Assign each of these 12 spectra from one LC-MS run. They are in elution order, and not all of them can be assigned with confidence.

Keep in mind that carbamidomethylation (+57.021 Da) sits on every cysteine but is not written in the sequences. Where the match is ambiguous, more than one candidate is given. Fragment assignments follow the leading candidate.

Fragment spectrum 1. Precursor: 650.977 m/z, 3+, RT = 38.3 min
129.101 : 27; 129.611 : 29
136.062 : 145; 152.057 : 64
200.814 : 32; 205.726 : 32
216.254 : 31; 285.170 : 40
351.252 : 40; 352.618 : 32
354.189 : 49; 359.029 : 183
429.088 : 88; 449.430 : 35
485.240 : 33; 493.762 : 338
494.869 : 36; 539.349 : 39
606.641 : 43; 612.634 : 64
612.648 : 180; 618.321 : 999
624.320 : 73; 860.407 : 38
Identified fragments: none
Proposed sequence: none found
Neutral mass: 1949.909 Da

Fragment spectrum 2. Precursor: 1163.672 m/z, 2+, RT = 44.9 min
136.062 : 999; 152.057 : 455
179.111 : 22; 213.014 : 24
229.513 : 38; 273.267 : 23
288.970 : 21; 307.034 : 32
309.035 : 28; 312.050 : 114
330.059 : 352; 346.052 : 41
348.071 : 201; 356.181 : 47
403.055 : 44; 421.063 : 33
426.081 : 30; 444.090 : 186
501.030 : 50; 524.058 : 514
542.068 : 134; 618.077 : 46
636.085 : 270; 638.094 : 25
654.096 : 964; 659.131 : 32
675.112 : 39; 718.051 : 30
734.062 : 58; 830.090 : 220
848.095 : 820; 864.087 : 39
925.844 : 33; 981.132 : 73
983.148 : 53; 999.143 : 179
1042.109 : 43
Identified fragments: none
Proposed sequence: no confident match
Neutral mass: 2325.329 Da

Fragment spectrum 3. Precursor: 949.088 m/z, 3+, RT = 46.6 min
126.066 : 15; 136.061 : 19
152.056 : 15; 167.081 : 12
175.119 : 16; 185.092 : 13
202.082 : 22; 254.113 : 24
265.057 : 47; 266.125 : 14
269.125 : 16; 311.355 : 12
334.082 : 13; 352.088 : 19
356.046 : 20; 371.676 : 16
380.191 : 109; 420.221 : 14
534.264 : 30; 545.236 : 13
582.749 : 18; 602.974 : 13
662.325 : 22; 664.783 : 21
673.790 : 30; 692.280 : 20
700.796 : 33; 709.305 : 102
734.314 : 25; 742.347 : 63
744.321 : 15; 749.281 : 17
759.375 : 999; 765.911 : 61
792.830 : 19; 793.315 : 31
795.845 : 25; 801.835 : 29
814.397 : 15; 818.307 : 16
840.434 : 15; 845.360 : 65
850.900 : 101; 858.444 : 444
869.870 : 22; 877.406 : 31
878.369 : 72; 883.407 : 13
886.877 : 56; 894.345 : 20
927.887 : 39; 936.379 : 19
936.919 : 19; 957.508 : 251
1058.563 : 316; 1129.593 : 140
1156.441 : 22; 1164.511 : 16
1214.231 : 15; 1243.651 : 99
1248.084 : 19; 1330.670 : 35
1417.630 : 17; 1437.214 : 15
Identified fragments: {"b2-H3PO4": 167.081, "y1": 175.119, "int(PS)": 185.092, "int(SN)": 202.082, "b3-H3PO4": 254.113, "b2": 265.057, "int(GPN)": 269.125, "b3-H2O": 334.082, "b3": 352.088, "y7-NH3++": 371.676, "y7++": 380.191, "y4": 420.221, "y5": 534.264, "y6": 662.325, "b14-H3PO4++": 673.790, "b15-H3PO4++": 709.305, "y7-NH3": 742.347, "b15-H2O++": 749.281, "y7": 759.375, "y8-H2O": 840.434, "b18-H3PO4++": 845.360, "y8": 858.444, "b18++": 894.345, "y9": 957.508, "y10": 1058.563, "y11": 1129.593, "b11": 1156.441, "y12": 1243.651, "y13": 1330.670, "b15-H3PO4": 1417.630}
Proposed sequence: S(+79.97)PSPGPNHTSNSSNASNATVVPQNSSAR
Conf.: more likely than not
Close rivals: SPS(+79.97)PGPNHTSNSSNASNATVVPQNSSAR, less likely
Positional isomers that this scan does not fully resolve.
Neutral mass: 2844.242 Da

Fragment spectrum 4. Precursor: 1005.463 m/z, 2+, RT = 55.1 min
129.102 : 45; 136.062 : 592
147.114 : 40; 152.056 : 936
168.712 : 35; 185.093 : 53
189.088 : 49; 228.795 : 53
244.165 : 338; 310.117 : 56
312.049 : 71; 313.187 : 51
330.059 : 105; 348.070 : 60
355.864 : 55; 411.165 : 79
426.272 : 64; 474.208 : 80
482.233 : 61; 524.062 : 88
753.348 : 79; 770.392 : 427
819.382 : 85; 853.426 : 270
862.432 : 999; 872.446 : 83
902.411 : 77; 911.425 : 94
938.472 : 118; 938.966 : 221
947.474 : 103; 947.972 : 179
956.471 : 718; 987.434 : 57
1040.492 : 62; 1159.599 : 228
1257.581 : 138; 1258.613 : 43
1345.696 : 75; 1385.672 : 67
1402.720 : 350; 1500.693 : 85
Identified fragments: {"y1-H2O": 129.102, "y1": 147.114, "int(PS)": 185.093, "b2": 189.088, "y2": 244.165, "y3-H3PO4": 313.187, "y3": 411.165, "y4-H3PO4": 426.272, "b8": 753.348, "y16-H3PO4++": 770.392, "y16++": 819.382, "y18-H3PO4++": 862.432, "y9-H3PO4": 872.446, "y18-H2O++": 902.411, "y18++": 911.425, "precursor-H3PO4++": 956.471, "b11": 1040.492, "y12-H3PO4": 1159.599, "y12": 1257.581, "y14-H3PO4": 1345.696, "y15-H3PO4": 1402.720, "y15": 1500.693}
Proposed sequence: STPSHGSVSSLNSTGSLS(+79.97)PK
Conf.: highly likely
Close rivals: nothing close
Intensity explained: 56%; Neutral mass: 2008.911 Da

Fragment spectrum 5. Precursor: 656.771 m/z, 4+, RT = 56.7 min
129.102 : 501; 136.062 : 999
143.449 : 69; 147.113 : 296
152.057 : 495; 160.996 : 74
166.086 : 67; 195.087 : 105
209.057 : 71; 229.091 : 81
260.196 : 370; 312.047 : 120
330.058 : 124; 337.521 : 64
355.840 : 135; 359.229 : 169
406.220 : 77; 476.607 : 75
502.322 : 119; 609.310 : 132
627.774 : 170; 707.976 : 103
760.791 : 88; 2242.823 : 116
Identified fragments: none
Proposed sequence: not identified
Neutral mass: 2623.055 Da

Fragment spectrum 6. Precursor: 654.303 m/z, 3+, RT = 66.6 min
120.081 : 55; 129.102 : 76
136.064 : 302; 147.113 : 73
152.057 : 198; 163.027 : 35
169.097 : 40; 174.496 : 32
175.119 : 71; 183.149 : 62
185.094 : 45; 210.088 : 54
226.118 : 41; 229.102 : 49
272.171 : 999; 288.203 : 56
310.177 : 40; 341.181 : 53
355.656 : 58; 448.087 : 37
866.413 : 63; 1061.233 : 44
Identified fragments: none
Proposed sequence: unassigned
Neutral mass: 1959.887 Da

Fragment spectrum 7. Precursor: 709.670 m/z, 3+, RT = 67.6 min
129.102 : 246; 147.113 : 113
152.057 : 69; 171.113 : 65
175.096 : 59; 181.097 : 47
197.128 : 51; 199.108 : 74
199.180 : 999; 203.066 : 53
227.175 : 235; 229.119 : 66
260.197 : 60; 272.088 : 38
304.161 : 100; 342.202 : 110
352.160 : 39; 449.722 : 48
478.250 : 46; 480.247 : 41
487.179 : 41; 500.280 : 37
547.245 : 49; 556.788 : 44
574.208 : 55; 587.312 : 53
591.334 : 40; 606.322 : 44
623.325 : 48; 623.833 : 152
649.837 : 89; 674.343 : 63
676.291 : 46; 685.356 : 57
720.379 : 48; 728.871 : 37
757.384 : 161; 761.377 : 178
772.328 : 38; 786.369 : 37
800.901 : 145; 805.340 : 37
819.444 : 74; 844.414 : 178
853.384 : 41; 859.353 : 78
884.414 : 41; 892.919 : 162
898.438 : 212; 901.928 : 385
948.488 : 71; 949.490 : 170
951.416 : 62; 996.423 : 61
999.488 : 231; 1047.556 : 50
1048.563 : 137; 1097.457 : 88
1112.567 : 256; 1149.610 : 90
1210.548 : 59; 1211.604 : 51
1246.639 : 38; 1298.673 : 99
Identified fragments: {"y1-H2O": 129.102, "y1": 147.113, "a2": 199.180, "int(DS)": 203.066, "b2": 227.175, "int(ID)": 229.119, "y2": 260.197, "b3": 342.202, "y9-H3PO4++": 449.722, "y5-H3PO4": 500.280, "y11-H3PO4++": 556.788, "y6-H3PO4": 587.312, "y12-H3PO4++": 606.322, "y13-H3PO4++": 649.837, "y7-H3PO4": 674.343, "y14-H3PO4++": 685.356, "y15-H3PO4++": 728.871, "y16-H3PO4++": 757.384, "y8-H3PO4": 761.377, "y7": 772.328, "y17-H3PO4++": 800.901, "y18-H3PO4++": 844.414, "y8": 859.353, "y9-H3PO4": 898.438, "y19-H3PO4++": 901.928, "y9": 996.423, "y10-H3PO4": 999.488, "y10": 1097.457, "y11-H3PO4": 1112.567, "y11": 1210.548, "y13-H3PO4": 1298.673}
Proposed sequence: LIDSSGSASVLTHSSSGNS(+79.97)LK
Conf.: more likely than not
Close rivals: LIDSSGSASVLTHSSS(+79.97)GNSLK, less likely
Positional isomers that this scan does not fully resolve.
Neutral mass: 2125.988 Da

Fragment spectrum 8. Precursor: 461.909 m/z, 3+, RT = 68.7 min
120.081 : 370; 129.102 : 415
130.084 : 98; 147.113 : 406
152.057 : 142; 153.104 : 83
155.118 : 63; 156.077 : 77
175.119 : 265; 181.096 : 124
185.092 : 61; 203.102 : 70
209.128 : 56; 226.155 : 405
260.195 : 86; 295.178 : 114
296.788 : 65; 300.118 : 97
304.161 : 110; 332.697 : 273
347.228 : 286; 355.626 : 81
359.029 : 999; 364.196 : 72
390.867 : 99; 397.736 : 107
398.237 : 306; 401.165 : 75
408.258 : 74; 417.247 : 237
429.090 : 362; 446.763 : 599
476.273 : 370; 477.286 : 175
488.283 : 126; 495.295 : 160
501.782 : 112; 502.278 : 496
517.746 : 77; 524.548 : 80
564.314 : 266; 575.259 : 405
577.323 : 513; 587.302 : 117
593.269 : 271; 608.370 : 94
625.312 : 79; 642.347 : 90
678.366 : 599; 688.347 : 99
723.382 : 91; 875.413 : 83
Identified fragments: {"y1-H2O": 129.102, "y1-NH3": 130.084, "y1": 147.113, "b2-NH3": 209.128, "b2": 226.155, "y2": 260.195, "b3-H3PO4": 295.178, "y3": 347.228, "b4-H3PO4": 408.258, "y4": 476.273, "b5-H3PO4": 495.295, "b5-H2O": 575.259, "y5": 577.323, "b5": 593.269, "b6-H3PO4": 608.370, "y6": 678.366, "b6-H2O": 688.347}
Proposed sequence: KPS(+79.97)ISITTESLK
Conf.: highly likely
Close rivals: nothing close
Intensity explained: 41%; Neutral mass: 1382.705 Da

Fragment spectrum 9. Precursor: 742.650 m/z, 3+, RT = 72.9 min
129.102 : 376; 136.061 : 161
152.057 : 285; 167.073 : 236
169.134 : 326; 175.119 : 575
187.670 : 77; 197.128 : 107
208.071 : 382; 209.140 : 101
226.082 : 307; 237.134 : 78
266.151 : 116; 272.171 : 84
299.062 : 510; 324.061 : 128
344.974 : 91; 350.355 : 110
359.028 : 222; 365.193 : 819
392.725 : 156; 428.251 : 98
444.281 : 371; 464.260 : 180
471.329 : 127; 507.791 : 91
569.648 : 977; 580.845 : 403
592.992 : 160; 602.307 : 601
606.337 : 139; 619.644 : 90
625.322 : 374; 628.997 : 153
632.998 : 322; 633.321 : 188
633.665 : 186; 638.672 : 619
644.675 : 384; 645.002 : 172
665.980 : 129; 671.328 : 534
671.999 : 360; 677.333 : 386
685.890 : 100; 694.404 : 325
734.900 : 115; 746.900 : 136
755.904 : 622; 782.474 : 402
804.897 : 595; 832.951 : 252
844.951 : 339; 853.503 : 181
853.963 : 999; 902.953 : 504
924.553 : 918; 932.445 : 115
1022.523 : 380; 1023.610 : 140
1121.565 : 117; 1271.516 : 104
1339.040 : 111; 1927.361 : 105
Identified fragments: none
Proposed sequence: no peptide assigned
Neutral mass: 2224.928 Da

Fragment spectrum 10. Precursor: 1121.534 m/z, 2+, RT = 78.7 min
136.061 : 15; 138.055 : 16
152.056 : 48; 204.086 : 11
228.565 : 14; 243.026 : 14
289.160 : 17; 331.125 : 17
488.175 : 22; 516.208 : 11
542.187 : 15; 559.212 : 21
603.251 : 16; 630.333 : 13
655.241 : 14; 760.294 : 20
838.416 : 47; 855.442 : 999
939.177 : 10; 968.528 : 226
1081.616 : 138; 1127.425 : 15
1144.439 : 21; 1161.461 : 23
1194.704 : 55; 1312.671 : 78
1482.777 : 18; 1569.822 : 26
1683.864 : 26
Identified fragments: none
Proposed sequence: no peptide assigned
Neutral mass: 2241.053 Da

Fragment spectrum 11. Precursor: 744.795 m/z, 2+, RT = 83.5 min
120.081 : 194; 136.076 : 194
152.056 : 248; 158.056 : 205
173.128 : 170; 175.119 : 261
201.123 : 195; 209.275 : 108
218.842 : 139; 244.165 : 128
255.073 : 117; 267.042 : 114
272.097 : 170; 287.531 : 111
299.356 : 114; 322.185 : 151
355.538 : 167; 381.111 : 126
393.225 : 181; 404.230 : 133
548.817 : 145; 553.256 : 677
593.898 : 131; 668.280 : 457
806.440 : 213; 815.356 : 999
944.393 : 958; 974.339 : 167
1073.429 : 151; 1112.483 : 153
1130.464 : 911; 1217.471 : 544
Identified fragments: none
Proposed sequence: not identified
Neutral mass: 1487.575 Da

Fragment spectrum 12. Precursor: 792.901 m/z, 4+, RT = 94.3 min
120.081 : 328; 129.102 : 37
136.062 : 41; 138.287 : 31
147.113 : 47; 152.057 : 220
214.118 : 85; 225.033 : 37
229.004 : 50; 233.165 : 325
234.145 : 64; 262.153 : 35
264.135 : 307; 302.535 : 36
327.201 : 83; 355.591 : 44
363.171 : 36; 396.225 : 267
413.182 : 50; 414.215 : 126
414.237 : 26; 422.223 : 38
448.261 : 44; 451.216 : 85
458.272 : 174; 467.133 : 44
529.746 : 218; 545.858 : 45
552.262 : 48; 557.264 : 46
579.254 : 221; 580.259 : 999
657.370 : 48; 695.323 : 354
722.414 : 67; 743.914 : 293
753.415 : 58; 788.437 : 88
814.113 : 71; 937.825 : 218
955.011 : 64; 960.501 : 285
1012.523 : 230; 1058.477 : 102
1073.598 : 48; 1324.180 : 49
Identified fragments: none
Proposed sequence: none found
Neutral mass: 3167.575 Da

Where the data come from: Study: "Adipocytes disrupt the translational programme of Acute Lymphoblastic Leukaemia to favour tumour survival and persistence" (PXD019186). Organism of origin: Homo sapiens. The study asks how bone marrow adipocytes change the signalling of acute lymphoblastic leukaemia cells. Nalm-6 cells were co-cultured with 3T3-L1 adipocytes or pre-adipocytes for 24 or 72 h, then profiled by label-free phosphoproteomics. There were two biological replicates per condition, each injected twice. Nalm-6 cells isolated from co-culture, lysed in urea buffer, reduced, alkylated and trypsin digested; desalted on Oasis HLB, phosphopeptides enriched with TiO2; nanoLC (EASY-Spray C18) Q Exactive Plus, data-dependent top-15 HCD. Recorded for this sample: strain: Nalm-6; material: leukaemia cells isolated from co-culture; health: acute lymphoblastic leukaemia; medium: RPMI 1640 with 10% FBS; extract: phosphopeptides (TiO2 enrichment). enzyme=trypsin.